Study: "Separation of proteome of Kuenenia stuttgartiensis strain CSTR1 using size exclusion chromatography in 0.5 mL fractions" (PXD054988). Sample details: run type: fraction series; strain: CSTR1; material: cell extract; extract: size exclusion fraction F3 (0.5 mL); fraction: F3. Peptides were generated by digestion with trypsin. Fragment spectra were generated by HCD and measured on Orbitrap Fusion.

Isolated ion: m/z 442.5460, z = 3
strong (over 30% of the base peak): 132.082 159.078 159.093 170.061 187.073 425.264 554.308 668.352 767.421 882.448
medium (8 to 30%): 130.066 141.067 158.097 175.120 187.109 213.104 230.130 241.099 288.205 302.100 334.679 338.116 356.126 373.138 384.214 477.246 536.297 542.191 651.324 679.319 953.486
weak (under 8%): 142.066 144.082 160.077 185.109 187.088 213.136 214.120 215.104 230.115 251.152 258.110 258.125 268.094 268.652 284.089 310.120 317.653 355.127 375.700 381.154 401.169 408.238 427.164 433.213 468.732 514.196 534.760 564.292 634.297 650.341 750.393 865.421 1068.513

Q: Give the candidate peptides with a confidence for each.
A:
#1 WADADVNEHLR: very strong, 99%

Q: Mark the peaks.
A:
m/z 159.078: AD-CO internal
m/z 159.093: immonium W
m/z 175.120: y1
m/z 187.073: AD internal
m/z 187.109: DV-CO internal
m/z 213.136: y3(2+)
m/z 214.120: VN internal
m/z 215.104: DV internal
m/z 230.130: a2
m/z 251.152: HL internal
m/z 258.110: ADA internal
m/z 258.125: b2
m/z 268.652: y4-H2O(2+)
m/z 288.205: y2
m/z 302.100: DAD internal
m/z 334.679: y5(2+)
m/z 373.138: ADAD internal
m/z 375.700: y6-NH3(2+)
m/z 381.154: NEH internal
m/z 384.214: y6(2+)
m/z 401.169: DADV internal
m/z 408.238: y3-NH3
m/z 425.264: y3
m/z 433.213: y7-NH3(2+)
m/z 468.732: y8-NH3(2+)
m/z 477.246: y8(2+)
m/z 534.760: y9(2+)
m/z 536.297: y4-H2O
m/z 554.308: y4
m/z 650.341: y5-H2O
m/z 651.324: y5-NH3
m/z 668.352: y5
m/z 750.393: y6-NH3
m/z 767.421: y6
m/z 865.421: y7-NH3
m/z 882.448: y7
m/z 953.486: y8
m/z 1068.513: y9

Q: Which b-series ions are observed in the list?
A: b2.

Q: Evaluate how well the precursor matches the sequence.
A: A theoretical m/z of 442.5459 puts the error at +0.1 ppm.

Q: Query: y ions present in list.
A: y1, y2, y3, y4, y5, y6, y7, y8 and y9.